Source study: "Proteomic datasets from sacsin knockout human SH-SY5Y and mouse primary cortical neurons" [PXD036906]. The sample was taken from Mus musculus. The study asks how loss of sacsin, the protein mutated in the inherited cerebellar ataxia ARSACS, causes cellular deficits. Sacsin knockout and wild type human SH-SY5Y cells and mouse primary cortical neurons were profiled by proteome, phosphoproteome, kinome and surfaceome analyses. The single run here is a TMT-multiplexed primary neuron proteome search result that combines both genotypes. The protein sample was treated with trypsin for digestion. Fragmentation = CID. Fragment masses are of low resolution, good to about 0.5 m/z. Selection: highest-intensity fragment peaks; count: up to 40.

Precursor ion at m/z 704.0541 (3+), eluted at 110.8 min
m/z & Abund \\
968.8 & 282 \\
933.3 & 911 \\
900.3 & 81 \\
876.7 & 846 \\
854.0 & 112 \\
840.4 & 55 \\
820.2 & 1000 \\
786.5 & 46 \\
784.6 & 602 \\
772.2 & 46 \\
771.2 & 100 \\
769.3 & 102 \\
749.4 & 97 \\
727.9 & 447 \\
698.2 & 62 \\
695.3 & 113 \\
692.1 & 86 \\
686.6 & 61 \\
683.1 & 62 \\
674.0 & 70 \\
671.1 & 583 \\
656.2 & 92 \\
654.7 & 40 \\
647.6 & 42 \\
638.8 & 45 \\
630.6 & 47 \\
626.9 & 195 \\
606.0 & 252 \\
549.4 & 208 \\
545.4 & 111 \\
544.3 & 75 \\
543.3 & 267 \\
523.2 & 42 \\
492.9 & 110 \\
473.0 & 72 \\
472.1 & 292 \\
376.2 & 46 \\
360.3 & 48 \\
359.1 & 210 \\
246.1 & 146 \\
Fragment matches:
| m/z | ion |
|---|---|
| 674.0 | y6 |
| 900.3 | y8 |
| 359.1 | b1 |
| 492.9 | b8(2+) |
| 549.4 | b9(2+) |
| 606.0 | b10(2+) |
| 854.0 | b15(2+) |
| 656.2 | y6-H2O |
| 543.3 | a3 |
| 771.2 | y7 or b5 |
| 698.2 | p-H2O(3+) |
| 360.3 | b1 iso1 |
Likeliest peptide: [TMT6plex]-EVLAEAAAILEPVGLQEE - weak